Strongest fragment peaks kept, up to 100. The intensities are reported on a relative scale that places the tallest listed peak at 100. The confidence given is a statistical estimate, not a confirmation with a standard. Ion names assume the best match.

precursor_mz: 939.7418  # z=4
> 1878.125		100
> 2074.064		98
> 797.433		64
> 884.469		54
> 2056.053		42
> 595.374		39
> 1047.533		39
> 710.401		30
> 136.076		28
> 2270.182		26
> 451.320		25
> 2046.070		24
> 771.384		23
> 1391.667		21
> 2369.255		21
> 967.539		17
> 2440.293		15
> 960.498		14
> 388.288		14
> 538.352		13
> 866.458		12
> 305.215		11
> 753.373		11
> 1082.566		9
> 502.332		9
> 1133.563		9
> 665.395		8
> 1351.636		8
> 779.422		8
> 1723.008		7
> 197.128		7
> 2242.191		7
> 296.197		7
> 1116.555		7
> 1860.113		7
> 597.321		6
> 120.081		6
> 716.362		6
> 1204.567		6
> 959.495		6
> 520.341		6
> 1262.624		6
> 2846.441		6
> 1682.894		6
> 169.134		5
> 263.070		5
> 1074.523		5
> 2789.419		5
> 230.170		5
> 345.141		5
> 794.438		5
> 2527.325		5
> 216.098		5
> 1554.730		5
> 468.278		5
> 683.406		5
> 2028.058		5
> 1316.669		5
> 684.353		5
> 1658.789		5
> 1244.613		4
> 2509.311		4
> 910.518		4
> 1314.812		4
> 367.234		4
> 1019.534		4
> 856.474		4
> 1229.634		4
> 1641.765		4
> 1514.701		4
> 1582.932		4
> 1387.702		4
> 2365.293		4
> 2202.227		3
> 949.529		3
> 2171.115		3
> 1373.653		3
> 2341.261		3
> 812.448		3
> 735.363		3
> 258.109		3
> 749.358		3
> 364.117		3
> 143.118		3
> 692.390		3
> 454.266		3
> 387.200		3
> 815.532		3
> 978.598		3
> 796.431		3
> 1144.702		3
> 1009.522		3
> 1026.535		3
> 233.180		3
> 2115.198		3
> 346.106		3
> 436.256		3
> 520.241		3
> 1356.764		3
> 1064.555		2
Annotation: 2074.064 = b12; 797.433 = y5; 884.469 = b5; 2056.053 = b12-H2O; 595.374 = y3; 1047.533 = b6; 710.401 = y4; 136.076 = imm. Y; 2270.182 = b14; 451.320 = y1; 2046.070 = a12; 771.384 = b4; 1391.667 = b9; 2369.255 = b15; 967.539 = y7; 2440.293 = b16; 538.352 = y2; 866.458 = b5-H2O; 305.215 = tag ion; 753.373 = b4-H2O; 1082.566 = y8; 665.395 = int. YSK[TMTpro]-H2O; 779.422 = y5-H2O; 197.128 = int. PV; 2242.191 = a14; 296.197 = int. PVV; 1116.555 = b7-H2O; 597.321 = b2; 120.081 = imm. F; 520.341 = y2-H2O; 1262.624 = b8; 2846.441 = b20; 1682.894 = y14; 169.134 = int. PV-CO; 2789.419 = b19; 345.141 = int. SQE; 2527.325 = b17; 216.098 = int. SQ; 1554.730 = b10; 468.278 = b1; 683.406 = int. YSK[TMTpro]; 1316.669 = y10; 684.353 = b3; 1244.613 = b8-H2O; 2509.311 = b17-H2O; 910.518 = y6; 367.234 = int. PVVA; 1019.534 = a6; 856.474 = a5; 1229.634 = y9; 1641.765 = b11; 1387.702 = y11; 2365.293 = y17; 2202.227 = y16; 949.529 = y7-H2O; 2171.115 = b13; 1373.653 = b9-H2O; 2341.261 = a15; 812.448 = int. EYSK[TMTpro]; 258.109 = int. QE; 692.390 = y4-H2O; 454.266 = int. PVVAS; 2115.198 = y15; 1064.555 = y8-H2O
Peptide call: [TMTpro]-YESSLYSQEYSK[TMTpro]PVVASFN[Deamidated]GLSDGSK[TMTpro] 0.99
Modified residues: a TMTpro tag on the N-terminus, a TMTpro tag on K12, deamidation on N19 and a TMTpro tag on K26; Chemical formula: C150[13C]21H262N32[15N]6O55; Theoretical neutral mass: 3754.9399 Da; Share of listed intensity explained: 75%; Bond coverage: 24 of 25; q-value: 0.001; From protein: Microtubule-associated protein 1B (Map1b, P15205); Position in protein: 1159-1184; Measured neutral mass: 3754.938 Da

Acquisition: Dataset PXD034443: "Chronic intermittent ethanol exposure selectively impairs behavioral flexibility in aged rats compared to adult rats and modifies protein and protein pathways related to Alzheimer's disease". The biological material was derived from Rattus norvegicus. Sample conditions: material: hippocampus; time: young adult (8 weeks old at start); tmt mix: ethanol gavage and water gavage rats; fraction: 3. For digestion, trypsin was used. Mass spectrometer: Q Exactive HF.